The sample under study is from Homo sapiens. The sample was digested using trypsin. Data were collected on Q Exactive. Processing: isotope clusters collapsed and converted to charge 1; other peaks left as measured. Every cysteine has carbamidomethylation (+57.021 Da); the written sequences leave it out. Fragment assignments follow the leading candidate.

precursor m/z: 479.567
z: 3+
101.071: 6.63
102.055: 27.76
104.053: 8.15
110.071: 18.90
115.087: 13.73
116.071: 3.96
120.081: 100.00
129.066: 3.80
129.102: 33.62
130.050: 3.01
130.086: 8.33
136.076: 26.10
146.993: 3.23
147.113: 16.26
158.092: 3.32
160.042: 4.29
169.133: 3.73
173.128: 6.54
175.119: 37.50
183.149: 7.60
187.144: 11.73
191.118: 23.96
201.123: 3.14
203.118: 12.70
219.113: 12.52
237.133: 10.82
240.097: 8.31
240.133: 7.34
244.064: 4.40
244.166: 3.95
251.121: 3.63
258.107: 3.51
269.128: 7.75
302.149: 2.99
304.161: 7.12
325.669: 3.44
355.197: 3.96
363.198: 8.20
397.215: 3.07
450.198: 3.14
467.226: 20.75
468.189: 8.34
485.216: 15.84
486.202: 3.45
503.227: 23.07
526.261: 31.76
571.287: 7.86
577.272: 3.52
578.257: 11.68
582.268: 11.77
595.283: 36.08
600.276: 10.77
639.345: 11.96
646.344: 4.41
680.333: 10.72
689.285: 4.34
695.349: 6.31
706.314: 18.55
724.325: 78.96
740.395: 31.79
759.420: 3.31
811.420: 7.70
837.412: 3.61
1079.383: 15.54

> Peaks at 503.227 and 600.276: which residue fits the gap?
The gap amounts to 97.049; the matching residue is proline (P) at residue mass 97.053.

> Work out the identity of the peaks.
175.119 = y1 +R | 304.161 = y2 +E | 467.226 = y3 +Y | 595.283 = y4 +Q | 724.325 = y5 +E | 837.412 = y6 +L | 503.227 = b4 | 600.276 = b5 +P | 158.092 = y1-NH3 | 450.198 = y3-NH3 | 577.272 = y4-H2O | 578.257 = y4-NH3 | 706.314 = y5-H2O | 240.133 = b2-H2O | 485.216 = b4-H2O | 486.202 = b4-NH3 | 582.268 = b5-H2O | 695.349 = b6-H2O | 102.055 = a1 | 240.097 = int(EQ-H2O) | 258.107 = int(EQ) | 101.071 = imm(Q) | 104.053 = imm(M) | 136.076 = imm(Y)

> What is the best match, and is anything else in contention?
{"EKMNPLEQYER": "99%"}

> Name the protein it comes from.
Amyloid beta precursor like protein 1 (APLP1, P51693), residues 538 to 548.